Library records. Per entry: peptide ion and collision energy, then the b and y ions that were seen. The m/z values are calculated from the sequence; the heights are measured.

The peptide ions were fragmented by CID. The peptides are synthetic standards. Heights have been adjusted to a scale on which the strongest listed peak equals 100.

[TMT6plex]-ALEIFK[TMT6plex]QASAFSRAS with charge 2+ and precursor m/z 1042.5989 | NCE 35
* peak(301.207, 6) <b1>
* peak(414.291, 16) <b2>
* peak(420.220, 5) <y4>
* peak(462.730, 2) <y9²⁺>
* peak(543.334, 45) <b3>
* peak(567.289, 9) <y5>
* peak(638.326, 9) <y6>
* peak(641.359, 3) <y10²⁺>
* peak(644.905, 8) <b7²⁺>
* peak(656.418, 24) <b4>
* peak(680.424, 8) <b8²⁺>
* peak(714.893, 12) <y11²⁺>
* peak(723.940, 13) <b9²⁺>
* peak(725.358, 18) <y7>
* peak(759.458, 11) <b10²⁺>
* peak(771.435, 35) <y12²⁺>
* peak(796.395, 19) <y8>
* peak(803.486, 14) <b5>
* peak(832.992, 20) <b11²⁺>
* peak(835.957, 9) <y13²⁺>
* peak(876.508, 14) <b12²⁺>
* peak(892.499, 19) <y14²⁺>
* peak(924.453, 32) <y9>
* peak(954.559, 100) <b13²⁺>
* peak(990.078, 32) <b14²⁺>
* peak(1160.744, 23) <b6>
* peak(1281.711, 21) <y10>
* peak(1288.803, 22) <b7>
* peak(1359.840, 17) <b8>
* peak(1428.780, 36) <y11>
* peak(1446.872, 10) <b9>
* peak(1517.909, 8) <b10>
* peak(1541.864, 23) <y12>
* peak(1664.978, 7) <b11>
* peak(1670.906, 14) <y13>
* peak(1752.010, 4) <b12>
* peak(1783.990, 12) <y14>
* peak(1908.111, 1) <b13>

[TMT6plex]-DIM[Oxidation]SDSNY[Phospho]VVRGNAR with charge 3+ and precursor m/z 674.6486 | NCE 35
* peak(246.156, 3) <y2>
* peak(287.164, 7) <y5²⁺>
* peak(336.699, 8) <y6²⁺>
* peak(345.197, 15) <b1>
* peak(360.199, 4) <y3>
* peak(386.233, 14) <y7²⁺>
* peak(417.220, 22) <y4>
* peak(458.281, 11) <b2>
* peak(507.748, 5) <y8²⁺>
* peak(564.769, 4) <y9²⁺>
* peak(573.322, 3) <y5>
* peak(605.317, 8) <b3>
* peak(608.285, 100) <y10²⁺>
* peak(665.799, 2) <y11²⁺>
* peak(692.349, 3) <b4>
* peak(709.315, 11) <y12²⁺>
* peak(771.458, 7) <y7>
* peak(782.832, 3) <y13²⁺>
* peak(803.363, 10) <b11²⁺>
* peak(807.376, 61) <b5>
* peak(831.873, 3) <b12²⁺>
* peak(839.374, 13) <y14²⁺>
* peak(888.895, 10) <b13²⁺>
* peak(894.408, 4) <b6>
* peak(924.413, 13) <b14²⁺>
* peak(1008.451, 2) <b7>
* peak(1014.488, 1) <y8>
* peak(1215.563, 1) <y10>
* peak(1251.480, 2) <b8>
* peak(1350.549, 2) <b9>

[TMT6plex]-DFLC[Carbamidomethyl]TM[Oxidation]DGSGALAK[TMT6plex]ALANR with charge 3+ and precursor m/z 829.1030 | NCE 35
* peak(605.350, 8) <b3>
* peak(679.409, 100) <y12²⁺>
* peak(765.380, 8) <b4>
* peak(1071.056, 8) <y18²⁺>
* peak(1128.490, 23) <b7>
* peak(1156.736, 8) <y9>

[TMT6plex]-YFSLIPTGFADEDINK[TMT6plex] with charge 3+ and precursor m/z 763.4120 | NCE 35
* peak(376.276, 28) <y1>
* peak(393.234, 1) <b1>
* peak(481.753, 1) <y6²⁺>
* peak(490.319, 53) <y2>
* peak(517.272, 2) <y7²⁺>
* peak(540.302, 3) <b2>
* peak(590.806, 5) <y8²⁺>
* peak(603.403, 15) <y3>
* peak(619.317, 5) <y9²⁺>
* peak(627.334, 3) <b3>
* peak(669.841, 2) <y10²⁺>
* peak(718.430, 63) <y4>
* peak(740.418, 19) <b4>
* peak(774.909, 4) <y12²⁺>
* peak(831.451, 3) <y13²⁺>
* peak(847.472, 8) <y5>
* peak(853.502, 100) <b5>
* peak(874.967, 5) <y14²⁺>
* peak(948.501, 4) <y15²⁺>
* peak(950.555, 2) <b6>
* peak(962.499, 10) <y6>
* peak(1033.536, 5) <y7>
* peak(1051.603, 4) <b7>
* peak(1108.624, 2) <b8>
* peak(1255.692, 4) <b9>
* peak(1326.729, 1) <b10>
* peak(1435.727, 1) <y11>
* peak(1685.826, 1) <b13>

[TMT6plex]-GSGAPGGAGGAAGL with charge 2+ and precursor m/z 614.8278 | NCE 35
* peak(260.160, 13) <y3>
* peak(287.192, 4) <b1>
* peak(331.198, 2) <y4>
* peak(388.219, 4) <y5>
* peak(445.241, 26) <y6>
* peak(502.282, 100) <b4>
* peak(516.278, 9) <y7>
* peak(573.299, 11) <y8>
* peak(599.335, 64) <b5>
* peak(656.357, 6) <b6>
* peak(713.378, 6) <b7>
* peak(727.373, 9) <y10>
* peak(784.415, 36) <b8>
* peak(798.410, 4) <y11>
* peak(841.437, 9) <b9>
* peak(898.458, 6) <b10>
* peak(969.495, 36) <b11>
* peak(1040.532, 6) <b12>
* peak(1097.554, 4) <b13>

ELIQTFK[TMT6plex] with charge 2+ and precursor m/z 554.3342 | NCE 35
* peak(243.134, 15) <b2>
* peak(356.218, 13) <b3>
* peak(376.276, 100) <y1>
* peak(433.271, 33) <y5²⁺>
* peak(484.277, 14) <b4>
* peak(489.813, 3) <y6²⁺>
* peak(523.344, 84) <y2>
* peak(585.324, 19) <b5>
* peak(624.392, 71) <y3>
* peak(732.393, 18) <b6>
* peak(752.450, 53) <y4>
* peak(865.534, 5) <y5>